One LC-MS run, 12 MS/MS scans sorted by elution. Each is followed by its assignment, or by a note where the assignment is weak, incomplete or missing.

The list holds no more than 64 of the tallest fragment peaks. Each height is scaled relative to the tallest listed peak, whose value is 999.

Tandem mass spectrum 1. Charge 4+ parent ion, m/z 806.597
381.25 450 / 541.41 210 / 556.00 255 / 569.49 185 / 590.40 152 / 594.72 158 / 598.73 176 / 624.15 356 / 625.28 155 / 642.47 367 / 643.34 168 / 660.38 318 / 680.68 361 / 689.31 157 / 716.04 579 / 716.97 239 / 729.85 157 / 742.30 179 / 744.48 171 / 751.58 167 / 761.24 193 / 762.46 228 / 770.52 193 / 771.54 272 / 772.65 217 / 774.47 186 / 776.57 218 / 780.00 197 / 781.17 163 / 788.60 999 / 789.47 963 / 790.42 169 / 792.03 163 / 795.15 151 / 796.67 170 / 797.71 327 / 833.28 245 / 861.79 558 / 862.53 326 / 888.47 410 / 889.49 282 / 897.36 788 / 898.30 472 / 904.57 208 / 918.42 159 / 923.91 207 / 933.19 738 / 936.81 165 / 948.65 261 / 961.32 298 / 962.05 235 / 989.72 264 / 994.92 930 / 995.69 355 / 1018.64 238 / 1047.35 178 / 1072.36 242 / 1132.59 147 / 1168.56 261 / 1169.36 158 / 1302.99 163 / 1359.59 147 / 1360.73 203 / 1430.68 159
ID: LKTDNAGDQ[Deamidated]HGGGGGGGGGAGAAGGGGGGENYDDPHK (60%); LKTDN[Deamidated]AGDQHGGGGGGGGGAGAAGGGGGGENYDDPHK (20%)
Measured neutral mass: 3222.359 Da
Explained peaks (best match): 381.25 = y3, 541.41 = b10²⁺, 594.72 = y11²⁺, 598.73 = b22³⁺ or b12²⁺, 660.38 = b25³⁺, 716.04 = y15²⁺, 751.58 = y16²⁺, 774.47 = y6, 780.00 = y17²⁺, 797.71 = b19²⁺, 833.28 = b20²⁺, 861.79 = b21²⁺, 888.47 = y7, 889.49 = y7 iso1, 897.36 = b22²⁺, 923.91 = b23-H2O²⁺, 933.19 = b23²⁺, 961.32 = b24²⁺ or y34³⁺, 994.92 = y35³⁺, 1018.64 = b26²⁺, 1047.35 = b27²⁺, 1072.36 = y27²⁺, 1168.56 = b30²⁺, 1359.59 = y14, 1430.68 = y15

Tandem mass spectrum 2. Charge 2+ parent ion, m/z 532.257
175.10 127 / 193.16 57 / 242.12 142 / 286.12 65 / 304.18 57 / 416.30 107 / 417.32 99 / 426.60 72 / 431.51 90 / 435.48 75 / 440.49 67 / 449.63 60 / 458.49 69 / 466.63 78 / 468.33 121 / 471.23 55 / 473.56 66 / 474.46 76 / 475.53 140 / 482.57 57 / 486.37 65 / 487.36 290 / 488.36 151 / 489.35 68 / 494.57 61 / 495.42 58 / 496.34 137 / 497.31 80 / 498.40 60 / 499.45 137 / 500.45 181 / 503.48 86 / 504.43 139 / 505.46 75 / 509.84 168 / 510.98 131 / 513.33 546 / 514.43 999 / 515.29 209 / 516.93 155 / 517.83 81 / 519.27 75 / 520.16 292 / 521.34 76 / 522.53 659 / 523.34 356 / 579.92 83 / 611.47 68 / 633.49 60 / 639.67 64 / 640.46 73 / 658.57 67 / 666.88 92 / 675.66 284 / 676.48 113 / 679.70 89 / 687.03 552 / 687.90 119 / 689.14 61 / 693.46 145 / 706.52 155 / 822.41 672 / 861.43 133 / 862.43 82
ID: LQEEM[Oxidation]LQ[Deamidated]R (99%)
PTMs: oxidation on M5 and deamidation on Q7; Formula: C43H74N12O17S; Explained intensity: 14%; Backbone bonds with an ion: 5 of 7; Protein: Vimentin (VIM, P08670); Position in protein: 189-196; Protein's organism: Homo sapiens; Measured neutral mass: 1062.499 Da
Explained peaks: 175.10 = y1, 242.12 = b2, 286.12 = y2-H2O, 304.18 = y2, 500.45 = b4, 693.46 = y5, 822.41 = y6

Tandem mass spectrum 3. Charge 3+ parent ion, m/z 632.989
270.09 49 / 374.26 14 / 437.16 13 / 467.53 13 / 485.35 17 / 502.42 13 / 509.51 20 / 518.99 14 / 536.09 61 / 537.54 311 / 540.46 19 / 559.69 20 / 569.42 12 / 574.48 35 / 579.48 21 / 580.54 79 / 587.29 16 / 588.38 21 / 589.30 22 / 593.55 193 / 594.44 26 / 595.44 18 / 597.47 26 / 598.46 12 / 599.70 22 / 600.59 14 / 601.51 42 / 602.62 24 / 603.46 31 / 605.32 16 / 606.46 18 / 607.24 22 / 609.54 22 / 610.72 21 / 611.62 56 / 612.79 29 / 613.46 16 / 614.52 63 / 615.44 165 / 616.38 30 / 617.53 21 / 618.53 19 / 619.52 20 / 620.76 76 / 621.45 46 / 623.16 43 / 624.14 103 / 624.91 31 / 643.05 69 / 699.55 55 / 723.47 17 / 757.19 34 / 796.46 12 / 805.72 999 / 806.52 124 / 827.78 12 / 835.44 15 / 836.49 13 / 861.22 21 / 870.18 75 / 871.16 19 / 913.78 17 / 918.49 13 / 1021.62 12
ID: ASQ[Deamidated]PDLVDTPTSSKPQPK (80%); ASQPDLVDTPTSSKPQ[Deamidated]PK (10%)
Protein: Proliferation marker protein Ki-67 (MKI67, P46013); Position in protein: 1739-1756; Protein's organism: Homo sapiens; Measured neutral mass: 1895.945 Da
Explained peaks (best match): 270.09 = b3-H2O, 536.09 = y10²⁺, 537.54 = y15³⁺, 593.55 = y11²⁺, 597.47 = y5, 598.46 = y5 iso1, 607.24 = b12²⁺, 643.05 = y12²⁺, 699.55 = y13²⁺, 757.19 = y14²⁺, 805.72 = y15²⁺, 870.18 = y16²⁺

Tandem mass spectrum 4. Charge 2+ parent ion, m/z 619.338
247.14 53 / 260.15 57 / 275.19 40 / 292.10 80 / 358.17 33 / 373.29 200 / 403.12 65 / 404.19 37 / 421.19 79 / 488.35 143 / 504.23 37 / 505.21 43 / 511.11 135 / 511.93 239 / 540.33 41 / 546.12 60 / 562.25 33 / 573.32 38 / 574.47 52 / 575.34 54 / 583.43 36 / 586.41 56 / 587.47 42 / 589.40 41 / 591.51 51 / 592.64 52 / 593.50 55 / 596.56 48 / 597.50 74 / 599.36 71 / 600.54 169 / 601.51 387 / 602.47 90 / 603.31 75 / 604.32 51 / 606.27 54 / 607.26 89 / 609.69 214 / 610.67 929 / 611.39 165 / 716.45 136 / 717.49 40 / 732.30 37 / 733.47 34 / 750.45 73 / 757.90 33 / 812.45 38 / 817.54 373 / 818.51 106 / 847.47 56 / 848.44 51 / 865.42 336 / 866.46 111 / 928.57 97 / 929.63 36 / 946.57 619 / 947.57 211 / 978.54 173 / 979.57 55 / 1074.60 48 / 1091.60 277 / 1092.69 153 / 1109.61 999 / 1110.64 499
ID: KYETVQ[Deamidated]DILK (99%)
PTMs: deamidation on Q6; Formula: C56H92N12O19; Explained intensity: 69%; Backbone bonds with an ion: 8 of 9; Protein: DNA topoisomerase 2-beta (TOP2B, Q02880); Position in protein: 1032-1041; Protein's organism: Homo sapiens; Measured neutral mass: 1236.661 Da
Explained peaks: 260.15 = y2, 275.19 = b2-NH3, 292.10 = b2, 373.29 = y3, 421.19 = b3, 488.35 = y4, 504.23 = b4-H2O, 505.21 = b4-NH3, 599.36 = y5-H2O, 610.67 = p-H2O²⁺, 716.45 = y6, 717.49 = y6 iso1, 732.30 = b6-H2O, 750.45 = b6, 817.54 = y7, 818.51 = y7 iso1, 847.47 = b7-H2O, 865.42 = b7, 866.46 = b7 iso1, 928.57 = y8-H2O, 929.63 = y8-H2O iso1, 946.57 = y8, 947.57 = y8 iso1, 978.54 = b8, 979.57 = b8 iso1, 1074.60 = b9-NH3, 1091.60 = b9, 1092.69 = b9 iso1, 1109.61 = y9, 1110.64 = y9 iso1

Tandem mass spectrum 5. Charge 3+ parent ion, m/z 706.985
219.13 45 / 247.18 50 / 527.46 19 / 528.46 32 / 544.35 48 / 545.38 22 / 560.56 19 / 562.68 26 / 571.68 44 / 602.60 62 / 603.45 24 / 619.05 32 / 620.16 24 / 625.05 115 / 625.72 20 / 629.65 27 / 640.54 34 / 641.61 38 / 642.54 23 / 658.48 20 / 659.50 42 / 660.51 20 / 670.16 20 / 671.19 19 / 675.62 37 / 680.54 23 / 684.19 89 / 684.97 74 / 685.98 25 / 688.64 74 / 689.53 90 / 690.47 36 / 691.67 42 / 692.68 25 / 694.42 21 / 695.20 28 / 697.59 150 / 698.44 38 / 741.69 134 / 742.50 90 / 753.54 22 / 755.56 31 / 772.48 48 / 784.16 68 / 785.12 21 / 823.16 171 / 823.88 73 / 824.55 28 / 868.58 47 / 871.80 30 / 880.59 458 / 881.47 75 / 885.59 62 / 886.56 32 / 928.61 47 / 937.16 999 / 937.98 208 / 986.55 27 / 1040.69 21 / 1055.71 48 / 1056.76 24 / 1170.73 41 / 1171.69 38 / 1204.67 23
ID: FVINYDYPN[Deamidated]SSEDYVHR (75%); FVIN[Deamidated]YDYPNSSEDYVHR (5%)
Measured neutral mass: 2117.933 Da
Explained peaks (best match): 219.13 = a2, 247.18 = b2, 625.05 = y15³⁺, 684.19 = y11²⁺, 689.53 = y5, 690.47 = y5 iso1, 741.69 = y12²⁺, 823.16 = y13²⁺, 880.59 = y14²⁺, 937.16 = y15²⁺, 986.55 = y16²⁺, 1204.67 = y10

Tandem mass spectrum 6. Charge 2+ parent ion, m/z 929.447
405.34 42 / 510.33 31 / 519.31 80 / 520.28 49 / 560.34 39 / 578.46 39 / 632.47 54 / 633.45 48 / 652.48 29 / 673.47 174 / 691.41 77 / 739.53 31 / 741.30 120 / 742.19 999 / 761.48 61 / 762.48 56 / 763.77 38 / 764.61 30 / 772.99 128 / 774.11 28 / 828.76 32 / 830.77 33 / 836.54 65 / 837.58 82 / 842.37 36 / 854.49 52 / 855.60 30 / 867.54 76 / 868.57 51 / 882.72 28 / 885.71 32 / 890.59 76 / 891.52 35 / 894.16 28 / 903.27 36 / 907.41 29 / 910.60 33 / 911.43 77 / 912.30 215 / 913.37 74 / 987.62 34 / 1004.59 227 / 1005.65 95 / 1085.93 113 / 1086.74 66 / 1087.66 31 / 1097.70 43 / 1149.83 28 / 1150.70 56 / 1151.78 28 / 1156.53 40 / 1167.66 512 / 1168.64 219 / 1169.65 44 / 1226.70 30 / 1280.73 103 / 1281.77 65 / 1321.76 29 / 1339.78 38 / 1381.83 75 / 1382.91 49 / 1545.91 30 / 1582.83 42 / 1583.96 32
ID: ALEYTIYNQ[Deamidated]ELNETR (95%)
PTMs: deamidation on Q9; Formula: C81H124N20O30; Explained intensity: 50%; Backbone bonds with an ion: 13 of 14; Protein: Structural maintenance of chromosomes protein 3 (SMC3, Q9UQE7); Position in protein: 222-236; Protein's organism: Homo sapiens; Measured neutral mass: 1856.879 Da
Explained peaks: 405.34 = y3, 519.31 = y4, 560.34 = b5-H2O, 578.46 = b5, 632.47 = y5, 673.47 = b6-H2O, 761.48 = y6, 772.99 = y12²⁺, 836.54 = b7-H2O, 837.58 = y13²⁺, 854.49 = b7, 855.60 = b7 iso1, 890.59 = y7, 891.52 = y7 iso1, 894.16 = y14²⁺, 987.62 = y8-NH3, 1004.59 = y8, 1005.65 = y8 iso1, 1097.70 = b9, 1150.70 = y9-NH3, 1151.78 = y9-NH3 iso1, 1167.66 = y9, 1168.64 = y9 iso1, 1226.70 = b10, 1280.73 = y10, 1281.77 = y10 iso1, 1321.76 = b11-H2O, 1339.78 = b11, 1381.83 = y11, 1382.91 = y11 iso1, 1582.83 = b13, 1583.96 = b13 iso1

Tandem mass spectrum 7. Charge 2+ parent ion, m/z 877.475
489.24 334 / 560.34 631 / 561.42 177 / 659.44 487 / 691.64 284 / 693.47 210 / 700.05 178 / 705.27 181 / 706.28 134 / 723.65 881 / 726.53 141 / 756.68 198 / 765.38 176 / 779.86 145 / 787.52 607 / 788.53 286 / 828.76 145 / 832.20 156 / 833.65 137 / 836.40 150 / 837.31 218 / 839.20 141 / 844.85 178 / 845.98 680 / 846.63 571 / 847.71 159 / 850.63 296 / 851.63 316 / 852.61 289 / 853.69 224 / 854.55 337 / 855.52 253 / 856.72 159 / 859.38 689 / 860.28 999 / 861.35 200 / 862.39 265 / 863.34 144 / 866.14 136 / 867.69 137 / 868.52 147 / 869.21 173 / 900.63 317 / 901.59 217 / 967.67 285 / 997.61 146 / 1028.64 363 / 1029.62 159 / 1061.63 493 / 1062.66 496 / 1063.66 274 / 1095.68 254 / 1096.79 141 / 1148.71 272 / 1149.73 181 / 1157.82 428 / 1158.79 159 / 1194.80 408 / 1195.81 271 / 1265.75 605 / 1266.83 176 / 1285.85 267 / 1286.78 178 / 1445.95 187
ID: LEILQQ[Deamidated]QLQVANEAR (85%); LEILQQQ[Deamidated]LQVANEAR (5%)
PTMs: deamidation on Q6; Formula: C75H128N22O26; Explained intensity: 42%; Backbone bonds with an ion: 10 of 14; Protein: Nuclear mitotic apparatus protein 1 (NUMA1, Q14980); Position in protein: 617-631; Protein's organism: Homo sapiens; Measured neutral mass: 1752.935 Da
Explained peaks (best match): 489.24 = y4, 560.34 = y5, 561.42 = y5 iso1, 659.44 = y6, 700.05 = y12²⁺, 726.53 = b6, 756.68 = y13²⁺, 787.52 = y7, 788.53 = y7 iso1, 854.55 = b7, 868.52 = p-H2O²⁺, 900.63 = y8, 901.59 = y8 iso1, 967.67 = b8, 1028.64 = y9, 1029.62 = y9 iso1, 1095.68 = b9, 1096.79 = b9 iso1, 1157.82 = y10, 1158.79 = y10 iso1, 1194.80 = b10, 1195.81 = b10 iso1, 1265.75 = b11, 1266.83 = b11 iso1, 1285.85 = y11, 1286.78 = y11 iso1

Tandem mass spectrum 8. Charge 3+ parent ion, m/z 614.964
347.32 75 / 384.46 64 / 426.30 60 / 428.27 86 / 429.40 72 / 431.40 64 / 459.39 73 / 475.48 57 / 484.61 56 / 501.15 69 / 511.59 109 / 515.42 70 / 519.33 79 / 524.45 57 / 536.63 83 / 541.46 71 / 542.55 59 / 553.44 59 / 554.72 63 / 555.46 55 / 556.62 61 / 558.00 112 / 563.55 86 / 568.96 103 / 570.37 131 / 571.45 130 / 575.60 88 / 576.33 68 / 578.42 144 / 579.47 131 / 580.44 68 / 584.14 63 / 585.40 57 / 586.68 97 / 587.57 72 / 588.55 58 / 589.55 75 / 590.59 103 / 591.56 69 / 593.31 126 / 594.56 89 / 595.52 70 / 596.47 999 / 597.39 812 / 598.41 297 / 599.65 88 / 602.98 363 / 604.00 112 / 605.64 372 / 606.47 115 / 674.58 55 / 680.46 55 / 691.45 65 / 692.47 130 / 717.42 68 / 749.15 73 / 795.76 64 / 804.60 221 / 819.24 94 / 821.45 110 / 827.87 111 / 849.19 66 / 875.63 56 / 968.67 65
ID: STGEAFVQ[Deamidated]FASQEIAEK (98%)
PTMs: deamidation on Q8; Formula: C81H123N19O30; Explained intensity: 16%; Backbone bonds with an ion: 8 of 16; Measured neutral mass: 1841.870 Da
Explained peaks: 347.32 = y3, 428.27 = b5-H2O, 511.59 = b10-H2O²⁺ or y9²⁺, 589.55 = y5, 593.31 = b6, 692.47 = b7 or b13²⁺, 717.42 = y6, 804.60 = y7, 821.45 = b8, 827.87 = y15²⁺, 875.63 = y8, 968.67 = b9

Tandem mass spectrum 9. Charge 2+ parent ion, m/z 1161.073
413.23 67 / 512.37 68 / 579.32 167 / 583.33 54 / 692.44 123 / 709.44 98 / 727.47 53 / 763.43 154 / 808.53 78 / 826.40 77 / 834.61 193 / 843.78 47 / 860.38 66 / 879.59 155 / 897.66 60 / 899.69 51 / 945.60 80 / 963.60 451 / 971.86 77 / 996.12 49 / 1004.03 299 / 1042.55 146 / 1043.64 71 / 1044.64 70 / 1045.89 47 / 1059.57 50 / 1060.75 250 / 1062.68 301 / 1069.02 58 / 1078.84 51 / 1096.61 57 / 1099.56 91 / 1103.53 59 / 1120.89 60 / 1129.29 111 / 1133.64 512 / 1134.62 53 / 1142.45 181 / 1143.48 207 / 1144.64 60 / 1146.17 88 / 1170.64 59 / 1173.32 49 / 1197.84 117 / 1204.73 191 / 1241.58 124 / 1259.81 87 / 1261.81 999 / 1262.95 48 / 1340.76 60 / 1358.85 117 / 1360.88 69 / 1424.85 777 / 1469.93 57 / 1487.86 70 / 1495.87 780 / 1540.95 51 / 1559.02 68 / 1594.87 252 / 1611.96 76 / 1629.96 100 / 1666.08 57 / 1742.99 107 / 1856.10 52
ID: SINPDEAVAYGAAVQ[Deamidated]AAILM[Oxidation]GDK (99%)
PTMs: deamidation on Q15 and oxidation on M20; Formula: C100H161N25O36S; Explained intensity: 80%; Backbone bonds with an ion: 15 of 22; Measured neutral mass: 2320.131 Da
Explained peaks: 579.32 = y5, 692.44 = y6, 709.44 = b7-H2O, 727.47 = b7, 763.43 = y7, 808.53 = b8-H2O, 826.40 = b8, 834.61 = y8, 879.59 = b9-H2O, 897.66 = b9, 945.60 = y9-H2O, 963.60 = y9, 1004.03 = y20²⁺, 1042.55 = b10-H2O, 1060.75 = b10, 1062.68 = y10, 1099.56 = b11-H2O, 1133.64 = y11, 1134.62 = y11 iso1, 1170.64 = b12-H2O, 1204.73 = y12, 1241.58 = b13-H2O, 1259.81 = b13, 1261.81 = y13, 1262.95 = y13 iso1, 1340.76 = b14-H2O, 1358.85 = b14, 1424.85 = y14, 1469.93 = b15-H2O, 1487.86 = b15, 1495.87 = y15, 1540.95 = b16-H2O, 1559.02 = b16, 1594.87 = y16, 1611.96 = b17-H2O, 1629.96 = b17, 1666.08 = y17, 1742.99 = b18, 1856.10 = b19

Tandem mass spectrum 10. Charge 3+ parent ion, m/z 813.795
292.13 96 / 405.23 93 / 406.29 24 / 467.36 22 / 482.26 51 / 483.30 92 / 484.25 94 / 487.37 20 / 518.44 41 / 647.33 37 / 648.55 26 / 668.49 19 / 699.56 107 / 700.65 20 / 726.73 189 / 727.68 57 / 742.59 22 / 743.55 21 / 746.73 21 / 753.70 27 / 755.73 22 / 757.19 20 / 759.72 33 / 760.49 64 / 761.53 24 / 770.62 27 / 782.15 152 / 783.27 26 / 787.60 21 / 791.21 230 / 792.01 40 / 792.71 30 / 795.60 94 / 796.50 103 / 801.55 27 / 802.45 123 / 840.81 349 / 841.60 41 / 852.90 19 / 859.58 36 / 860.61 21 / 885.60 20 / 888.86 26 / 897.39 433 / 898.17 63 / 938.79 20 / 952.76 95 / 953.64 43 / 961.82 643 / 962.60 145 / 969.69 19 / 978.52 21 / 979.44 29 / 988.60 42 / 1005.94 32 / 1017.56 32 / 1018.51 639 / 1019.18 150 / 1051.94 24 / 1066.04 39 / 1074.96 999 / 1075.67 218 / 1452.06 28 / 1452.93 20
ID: YQLLQ[Deamidated]LVEPFGVISNHLILNK (98%)
PTMs: deamidation on Q5; Formula: C115H183N27O31; Explained intensity: 66%; Backbone bonds with an ion: 8 of 20; Protein: Matrin-3 (MATR3, P43243); Position in protein: 413-433; Protein's organism: Homo sapiens; Measured neutral mass: 2438.363 Da
Explained peaks: 292.13 = b2, 405.23 = b3, 406.29 = b3 iso1, 487.37 = y4, 518.44 = b4, 647.33 = b5, 726.73 = y13²⁺, 760.49 = b6, 761.53 = b6 iso1, 782.15 = y14-H2O²⁺, 791.21 = y14²⁺, 840.81 = y15²⁺, 859.58 = b7, 860.61 = b7 iso1, 897.39 = y16²⁺, 952.76 = y17-H2O²⁺, 961.82 = y17²⁺, 988.60 = b8, 1018.51 = y18²⁺, 1074.96 = y19²⁺

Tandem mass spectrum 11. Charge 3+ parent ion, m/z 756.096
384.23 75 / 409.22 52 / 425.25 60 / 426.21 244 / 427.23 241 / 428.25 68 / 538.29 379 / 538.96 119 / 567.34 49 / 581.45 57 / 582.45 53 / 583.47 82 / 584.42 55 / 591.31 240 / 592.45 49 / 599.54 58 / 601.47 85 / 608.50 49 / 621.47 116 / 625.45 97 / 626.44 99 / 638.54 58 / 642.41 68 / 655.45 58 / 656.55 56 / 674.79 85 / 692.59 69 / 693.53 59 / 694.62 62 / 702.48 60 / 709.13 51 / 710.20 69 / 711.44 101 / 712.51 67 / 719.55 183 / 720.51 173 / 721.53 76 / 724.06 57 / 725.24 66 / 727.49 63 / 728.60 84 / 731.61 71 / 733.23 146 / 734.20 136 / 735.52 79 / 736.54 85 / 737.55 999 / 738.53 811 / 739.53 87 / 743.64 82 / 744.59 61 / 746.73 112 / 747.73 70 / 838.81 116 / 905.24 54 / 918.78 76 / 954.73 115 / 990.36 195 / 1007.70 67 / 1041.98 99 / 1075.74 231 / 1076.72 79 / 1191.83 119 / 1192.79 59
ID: LAPPLVTLLSGEPEVQ[Deamidated]YVALR (80%)
Measured neutral mass: 2265.266 Da
Explained peaks: 538.29 = y9²⁺, 591.31 = b6, 592.45 = b6 iso1, 621.47 = y5, 674.79 = y12²⁺, 692.59 = b7, 731.61 = y13²⁺, 838.81 = y15²⁺, 905.24 = b17²⁺, 918.78 = b9, 954.73 = b18²⁺, 990.36 = b19²⁺, 1041.98 = y19²⁺, 1075.74 = y9, 1076.72 = y9 iso1, 1191.83 = b12, 1192.79 = b12 iso1

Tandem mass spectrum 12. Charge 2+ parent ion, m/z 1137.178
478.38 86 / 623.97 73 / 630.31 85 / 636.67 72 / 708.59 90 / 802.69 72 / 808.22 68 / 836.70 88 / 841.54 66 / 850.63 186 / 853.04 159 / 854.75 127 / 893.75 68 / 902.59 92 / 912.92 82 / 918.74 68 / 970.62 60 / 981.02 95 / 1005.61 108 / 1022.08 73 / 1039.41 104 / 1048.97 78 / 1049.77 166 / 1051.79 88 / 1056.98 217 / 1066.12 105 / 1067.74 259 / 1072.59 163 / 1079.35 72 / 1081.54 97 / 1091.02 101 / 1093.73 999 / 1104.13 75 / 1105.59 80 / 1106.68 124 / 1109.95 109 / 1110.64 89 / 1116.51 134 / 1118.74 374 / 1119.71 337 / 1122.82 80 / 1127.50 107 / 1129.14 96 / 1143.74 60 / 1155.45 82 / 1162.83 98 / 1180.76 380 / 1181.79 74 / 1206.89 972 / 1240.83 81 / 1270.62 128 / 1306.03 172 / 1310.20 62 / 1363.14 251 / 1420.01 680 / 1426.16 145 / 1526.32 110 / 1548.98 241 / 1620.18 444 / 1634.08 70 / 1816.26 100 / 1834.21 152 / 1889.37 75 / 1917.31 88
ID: LLGGVTIAQ[Deamidated]GGVLPN[Deamidated]IQAVLLPK (45%); LLGGVTIAQ[Deamidated]GGVLPNIQ[Deamidated]AVLLPK (45%)
Measured neutral mass: 2272.341 Da
Explained peaks (best match): 636.67 = b7-H2O, 836.70 = b9-H2O, 854.75 = b9, 893.75 = b10-H2O, 1049.77 = b12-H2O, 1067.74 = b12, 1093.73 = y10, 1129.14 = p-NH3²⁺, 1162.83 = b13-H2O, 1180.76 = b13, 1181.79 = b13 iso1, 1206.89 = y11, 1306.03 = y12, 1363.14 = y13, 1420.01 = y14, 1548.98 = y15, 1620.18 = y16, 1634.08 = b17, 1816.26 = y18-H2O, 1834.21 = y18, 1889.37 = a20, 1917.31 = b20

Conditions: In terms of species, the sample is from Homo sapiens. Experimental condition: strain: HEK293T; material: cells; treatment: bait: MALAT1-targeting guide RNA; method: CARPID proximity labelling, LC-MS/MS. Digestion enzyme: trypsin. Fragment masses are of low resolution, good to about 0.5 m/z.